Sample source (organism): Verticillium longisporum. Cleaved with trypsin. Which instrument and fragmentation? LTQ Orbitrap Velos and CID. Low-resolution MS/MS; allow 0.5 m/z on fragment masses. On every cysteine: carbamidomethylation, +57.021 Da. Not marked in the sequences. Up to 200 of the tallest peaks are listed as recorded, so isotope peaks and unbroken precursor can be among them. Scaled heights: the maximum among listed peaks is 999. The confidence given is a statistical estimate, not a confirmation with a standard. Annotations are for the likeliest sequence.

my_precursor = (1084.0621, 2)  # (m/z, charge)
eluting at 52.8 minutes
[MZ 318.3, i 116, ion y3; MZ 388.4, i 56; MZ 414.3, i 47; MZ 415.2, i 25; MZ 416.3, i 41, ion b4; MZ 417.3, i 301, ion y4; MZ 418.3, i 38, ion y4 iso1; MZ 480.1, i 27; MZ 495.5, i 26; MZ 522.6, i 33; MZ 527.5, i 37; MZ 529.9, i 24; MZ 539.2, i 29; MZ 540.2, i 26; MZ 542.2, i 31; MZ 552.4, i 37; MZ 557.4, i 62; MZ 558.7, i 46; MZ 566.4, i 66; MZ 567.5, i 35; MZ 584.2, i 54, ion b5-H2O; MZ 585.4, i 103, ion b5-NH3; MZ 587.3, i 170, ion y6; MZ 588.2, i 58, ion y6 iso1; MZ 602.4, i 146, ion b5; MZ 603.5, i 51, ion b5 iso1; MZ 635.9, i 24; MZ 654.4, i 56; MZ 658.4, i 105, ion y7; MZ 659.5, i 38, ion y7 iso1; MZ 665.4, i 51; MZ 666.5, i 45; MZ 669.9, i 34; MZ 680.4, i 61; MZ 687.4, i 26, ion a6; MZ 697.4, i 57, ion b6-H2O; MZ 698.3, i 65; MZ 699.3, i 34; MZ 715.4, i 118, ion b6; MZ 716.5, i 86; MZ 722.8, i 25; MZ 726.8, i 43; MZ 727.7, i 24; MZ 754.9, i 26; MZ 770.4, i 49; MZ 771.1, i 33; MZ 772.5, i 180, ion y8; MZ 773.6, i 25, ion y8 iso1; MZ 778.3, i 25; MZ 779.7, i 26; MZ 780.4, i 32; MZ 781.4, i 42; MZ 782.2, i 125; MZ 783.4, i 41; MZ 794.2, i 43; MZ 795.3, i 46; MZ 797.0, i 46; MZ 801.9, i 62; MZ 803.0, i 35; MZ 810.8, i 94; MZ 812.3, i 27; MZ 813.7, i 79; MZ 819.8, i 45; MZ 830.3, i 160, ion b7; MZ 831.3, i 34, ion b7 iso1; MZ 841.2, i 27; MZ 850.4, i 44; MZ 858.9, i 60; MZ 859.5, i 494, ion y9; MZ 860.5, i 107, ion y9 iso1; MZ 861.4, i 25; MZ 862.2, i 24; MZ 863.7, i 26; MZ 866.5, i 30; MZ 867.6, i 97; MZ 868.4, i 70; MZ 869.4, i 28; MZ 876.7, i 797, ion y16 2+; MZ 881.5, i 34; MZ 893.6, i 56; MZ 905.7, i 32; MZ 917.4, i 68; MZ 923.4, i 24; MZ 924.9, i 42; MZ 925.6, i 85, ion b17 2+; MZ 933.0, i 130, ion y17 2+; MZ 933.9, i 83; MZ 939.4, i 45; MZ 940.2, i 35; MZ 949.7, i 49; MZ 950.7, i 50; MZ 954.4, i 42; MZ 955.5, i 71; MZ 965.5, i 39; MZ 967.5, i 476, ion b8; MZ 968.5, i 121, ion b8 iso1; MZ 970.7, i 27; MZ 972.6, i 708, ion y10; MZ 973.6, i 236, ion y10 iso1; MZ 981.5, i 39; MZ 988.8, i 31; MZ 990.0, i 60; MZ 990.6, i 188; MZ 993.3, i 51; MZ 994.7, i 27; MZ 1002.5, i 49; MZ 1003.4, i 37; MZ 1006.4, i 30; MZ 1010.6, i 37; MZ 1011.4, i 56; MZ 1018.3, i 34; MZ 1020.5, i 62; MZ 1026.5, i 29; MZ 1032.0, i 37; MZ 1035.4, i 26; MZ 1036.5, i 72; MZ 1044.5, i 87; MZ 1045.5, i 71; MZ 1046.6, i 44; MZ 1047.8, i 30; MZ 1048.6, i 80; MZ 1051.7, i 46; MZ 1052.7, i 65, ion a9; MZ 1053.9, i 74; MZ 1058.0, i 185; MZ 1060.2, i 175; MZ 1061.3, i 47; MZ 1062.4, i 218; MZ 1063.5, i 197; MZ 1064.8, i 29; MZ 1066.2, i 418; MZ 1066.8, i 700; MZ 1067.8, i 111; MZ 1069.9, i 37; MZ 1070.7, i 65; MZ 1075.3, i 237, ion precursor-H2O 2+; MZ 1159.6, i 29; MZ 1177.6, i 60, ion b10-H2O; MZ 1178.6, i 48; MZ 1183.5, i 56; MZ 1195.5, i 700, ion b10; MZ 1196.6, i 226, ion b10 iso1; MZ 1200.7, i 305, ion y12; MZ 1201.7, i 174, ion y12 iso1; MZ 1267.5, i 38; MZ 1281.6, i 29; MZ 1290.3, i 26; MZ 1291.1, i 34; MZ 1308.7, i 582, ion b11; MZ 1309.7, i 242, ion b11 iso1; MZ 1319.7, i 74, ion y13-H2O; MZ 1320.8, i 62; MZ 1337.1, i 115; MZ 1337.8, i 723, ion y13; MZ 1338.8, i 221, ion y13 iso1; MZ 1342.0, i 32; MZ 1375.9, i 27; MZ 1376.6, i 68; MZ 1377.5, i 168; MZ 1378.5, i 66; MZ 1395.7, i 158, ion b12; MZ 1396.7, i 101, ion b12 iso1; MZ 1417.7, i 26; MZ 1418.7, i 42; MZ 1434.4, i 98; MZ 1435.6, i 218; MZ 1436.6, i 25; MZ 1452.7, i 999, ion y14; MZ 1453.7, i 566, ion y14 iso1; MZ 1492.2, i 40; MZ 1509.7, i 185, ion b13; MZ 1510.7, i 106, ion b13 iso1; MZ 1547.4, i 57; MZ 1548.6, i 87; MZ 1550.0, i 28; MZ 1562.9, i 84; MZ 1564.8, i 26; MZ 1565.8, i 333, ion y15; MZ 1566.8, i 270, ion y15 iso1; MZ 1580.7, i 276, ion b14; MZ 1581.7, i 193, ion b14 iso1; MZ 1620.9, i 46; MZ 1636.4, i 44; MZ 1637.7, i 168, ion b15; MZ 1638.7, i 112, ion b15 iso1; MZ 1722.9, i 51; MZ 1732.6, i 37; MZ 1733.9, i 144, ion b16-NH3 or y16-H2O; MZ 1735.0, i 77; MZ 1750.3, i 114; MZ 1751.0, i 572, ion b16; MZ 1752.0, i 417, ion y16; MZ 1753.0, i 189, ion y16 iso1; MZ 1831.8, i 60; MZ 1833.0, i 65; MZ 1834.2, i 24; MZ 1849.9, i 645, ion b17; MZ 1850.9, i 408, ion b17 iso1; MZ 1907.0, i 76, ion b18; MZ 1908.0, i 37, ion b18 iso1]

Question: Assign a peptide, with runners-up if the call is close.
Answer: STNIWIDHLDLSNAGIVGNK
Confidence: high, 99%

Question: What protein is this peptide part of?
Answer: Tryptophan--tRNA ligase, cytoplasmic (BN1708_004121, A0A0G4LVJ7), residues 1151 to 1170 (other genes whose proteins hold it: 2).